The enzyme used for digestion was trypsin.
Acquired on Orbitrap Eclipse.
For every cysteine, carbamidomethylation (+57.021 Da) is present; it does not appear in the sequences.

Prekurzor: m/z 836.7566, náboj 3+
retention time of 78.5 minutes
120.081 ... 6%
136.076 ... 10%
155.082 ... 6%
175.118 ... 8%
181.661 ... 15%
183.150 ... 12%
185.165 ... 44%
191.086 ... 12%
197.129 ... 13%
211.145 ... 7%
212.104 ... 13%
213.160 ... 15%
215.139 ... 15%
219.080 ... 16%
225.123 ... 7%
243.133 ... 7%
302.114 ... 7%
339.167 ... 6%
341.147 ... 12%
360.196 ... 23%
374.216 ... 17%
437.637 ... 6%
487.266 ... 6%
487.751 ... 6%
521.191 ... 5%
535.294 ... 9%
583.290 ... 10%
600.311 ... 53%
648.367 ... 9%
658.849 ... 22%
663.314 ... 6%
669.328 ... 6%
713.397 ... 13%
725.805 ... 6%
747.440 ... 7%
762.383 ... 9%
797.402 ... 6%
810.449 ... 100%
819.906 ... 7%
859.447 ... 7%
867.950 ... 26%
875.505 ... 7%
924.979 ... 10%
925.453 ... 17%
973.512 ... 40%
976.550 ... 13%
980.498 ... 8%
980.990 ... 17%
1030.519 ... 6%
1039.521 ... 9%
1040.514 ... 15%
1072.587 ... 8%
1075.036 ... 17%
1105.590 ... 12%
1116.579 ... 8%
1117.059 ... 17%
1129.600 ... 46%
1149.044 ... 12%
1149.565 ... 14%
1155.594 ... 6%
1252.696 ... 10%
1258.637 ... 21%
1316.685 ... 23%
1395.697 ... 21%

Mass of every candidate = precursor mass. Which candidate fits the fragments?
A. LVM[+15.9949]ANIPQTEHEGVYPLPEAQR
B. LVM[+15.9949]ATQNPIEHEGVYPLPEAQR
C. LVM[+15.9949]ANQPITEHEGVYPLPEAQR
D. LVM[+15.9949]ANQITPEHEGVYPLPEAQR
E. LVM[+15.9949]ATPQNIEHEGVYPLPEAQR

B.

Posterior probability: 0.99
Marked peaks: {"136.076": "imm(Y)", "175.118": "y1", "183.150": "internal PI-28", "185.165": "a2", "191.086": "internal M[+15.9949]A-28", "211.145": "internal PI", "212.104": "internal NP", "213.160": "b2", "215.139": "internal IE-28", "219.080": "internal M[+15.9949]A", "225.123": "internal IE-18", "243.133": "internal IE", "360.196": "b3", "374.216": "y3", "487.266": "y8^2", "583.290": "y5-17", "600.311": "y5", "663.314": "internal PIEHEG", "713.397": "y6", "810.449": "y7", "867.950": "y15^2", "924.979": "y16^2", "973.512": "y8", "980.498": "y17-17^2", "1030.519": "y18-18^2", "1039.521": "y18^2", "1072.587": "y9", "1075.036": "y19^2", "1129.600": "y10", "1258.637": "y11", "1395.697": "y12"}